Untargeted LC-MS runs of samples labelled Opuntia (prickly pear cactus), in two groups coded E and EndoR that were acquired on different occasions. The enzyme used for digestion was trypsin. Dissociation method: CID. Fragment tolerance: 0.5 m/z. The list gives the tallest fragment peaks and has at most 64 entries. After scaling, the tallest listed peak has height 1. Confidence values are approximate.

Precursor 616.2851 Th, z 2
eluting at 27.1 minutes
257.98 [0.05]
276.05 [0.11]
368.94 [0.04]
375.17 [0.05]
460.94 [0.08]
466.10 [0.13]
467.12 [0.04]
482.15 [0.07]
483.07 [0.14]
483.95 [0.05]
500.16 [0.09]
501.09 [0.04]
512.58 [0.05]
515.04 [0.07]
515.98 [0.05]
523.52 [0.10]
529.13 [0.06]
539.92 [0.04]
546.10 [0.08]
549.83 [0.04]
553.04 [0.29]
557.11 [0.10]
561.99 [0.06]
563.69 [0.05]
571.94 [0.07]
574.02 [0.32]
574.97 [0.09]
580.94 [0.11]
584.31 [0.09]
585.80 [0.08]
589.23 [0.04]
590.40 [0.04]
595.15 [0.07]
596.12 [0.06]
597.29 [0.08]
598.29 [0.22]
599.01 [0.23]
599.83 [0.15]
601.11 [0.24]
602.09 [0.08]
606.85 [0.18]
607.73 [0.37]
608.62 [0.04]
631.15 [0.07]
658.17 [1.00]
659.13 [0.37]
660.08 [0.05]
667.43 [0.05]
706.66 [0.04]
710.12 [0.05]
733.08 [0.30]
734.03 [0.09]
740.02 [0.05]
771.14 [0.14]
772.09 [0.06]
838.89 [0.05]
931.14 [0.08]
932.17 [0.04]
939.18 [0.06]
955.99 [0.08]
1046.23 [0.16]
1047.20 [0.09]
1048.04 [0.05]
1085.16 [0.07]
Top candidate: ANDC(+57.02)IGPEVEK
Confidence in the match: confident, 99%
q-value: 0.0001
Precursor neutral mass: 1230.556 Da
Matched peaks: 257.98 = y2-18, 276.05 = y2, 375.17 = y3, 460.94 = b4, 466.10 = y8^2, 523.52 = y9^2, 546.10 = a5, 557.11 = b5-17, 574.02 = b5, 574.97 = b5 M+1, 601.11 = y5, 602.09 = y5 M+1, 631.15 = b6, 658.17 = y6, 659.13 = y6 M+1, 710.12 = b7-18, 771.14 = y7, 772.09 = y7 M+1, 931.14 = y8, 932.17 = y8 M+1, 939.18 = b9-17, 1046.23 = y9, 1047.20 = y9 M+1, 1085.16 = b10